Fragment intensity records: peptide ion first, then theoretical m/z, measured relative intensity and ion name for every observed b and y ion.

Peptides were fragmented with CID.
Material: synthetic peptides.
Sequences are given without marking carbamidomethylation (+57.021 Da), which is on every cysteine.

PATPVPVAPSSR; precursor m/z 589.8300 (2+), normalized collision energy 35
	169.097 3 b2
	175.119 1 y1
	262.151 1 y2
	270.145 35 b3
	349.183 1 y3
	357.201 17 y7++
	367.198 1 b4
	406.735 2 y8++
	446.236 11 y4
	455.261 10 y9++
	466.266 30 b5
	505.785 38 y10++
	517.273 7 y5
	541.304 1 y11++
	563.319 1 b6
	616.341 1 y6
	662.387 4 b7
	713.394 90 y7
	733.424 5 b8
	812.462 5 y8
	830.477 1 b9
	909.515 100 y9
	917.509 1 b10
	1004.541 1 b11
	1010.563 13 y10
	1081.600 2 y11

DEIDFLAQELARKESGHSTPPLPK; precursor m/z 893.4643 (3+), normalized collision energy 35
	276.181 1 y5++
	357.250 1 y3
	358.161 2 b3
	370.221 1 y7++
	454.302 2 y4
	467.261 1 y9++
	473.188 3 b4
	510.777 2 y10++
	551.355 17 y5
	575.299 3 y11++
	620.256 5 b5
	639.346 2 y12++
	652.403 3 y6
	701.354 2 b12++
	717.397 6 y13++
	733.340 3 b6
	739.435 6 y7
	752.915 6 y14++
	765.402 3 b13++
	804.377 5 b7
	809.457 5 y15++
	829.923 15 b14++
	873.979 17 y16++
	876.494 13 y8
	901.950 2 b16++
	932.436 4 b8
	933.515 4 y9
	938.008 12 y17++
	970.479 11 b17++
	973.526 31 y18++
	1013.995 6 b18++
	1020.547 13 y10
	1030.068 23 y19++
	1061.479 5 b9
	1064.519 17 b19++
	1149.590 5 y11
	1161.116 30 y21++
	1161.572 30 b21++
	1174.563 3 b10
	1218.114 100 b22++
	1245.600 2 b11
	1266.640 4 b23++
	1277.685 1 y12
	1401.701 2 b12
	1433.786 1 y13
	1504.823 1 y14
	1529.796 1 b13
	1658.838 2 b14
	1745.870 1 b15
	1746.950 1 y16
	1802.892 1 b16
	1939.951 1 b17
	1946.045 1 y18

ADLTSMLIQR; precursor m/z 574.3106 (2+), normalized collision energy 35
	175.119 9 y1
	187.071 3 b2
	300.155 13 b3
	303.178 46 y2
	374.213 2 y6++
	401.203 32 b4
	416.262 75 y3
	424.737 2 y7++
	481.279 24 y8++
	488.235 14 b5
	529.346 62 y4
	538.792 4 y9++
	619.276 22 b6
	660.386 45 y5
	732.360 41 b7
	747.418 100 y6
	845.444 32 b8
	848.466 56 y7
	961.550 7 y8
	973.502 21 b9
	1076.577 1 y9

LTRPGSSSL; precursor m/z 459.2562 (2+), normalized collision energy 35
	132.102 3 y1
	215.139 10 b2
	219.134 15 y2
	234.650 1 b4++
	306.166 4 y3
	350.193 2 b7++
	352.190 1 y7++
	371.240 87 b3
	393.709 66 b8++
	402.714 3 y8++
	450.219 100 y5
	468.293 1 b4
	525.314 4 b5
	547.272 75 y6
	612.346 14 b6
	699.378 26 b7
	703.373 30 y7
	786.410 34 b8
	804.421 10 y8

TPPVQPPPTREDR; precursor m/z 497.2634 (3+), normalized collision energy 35
	175.119 2 y1
	199.108 5 b2
	210.098 1 y3++
	288.148 1 y4++
	290.146 1 y2
	296.160 1 b3
	387.199 1 y6++
	395.229 1 b4
	419.188 1 y3
	435.725 1 y7++
	484.251 15 y8++
	523.287 3 b5
	536.301 1 b10++
	548.281 7 y9++
	597.815 4 y10++
	600.822 2 b11++
	620.340 1 b6
	646.341 100 y11++
	658.336 2 b12++
	676.337 1 y5
	694.868 1 y12++
	717.393 1 b7
	773.390 1 y6
	814.446 1 b8
	870.443 1 y7
	915.493 1 b9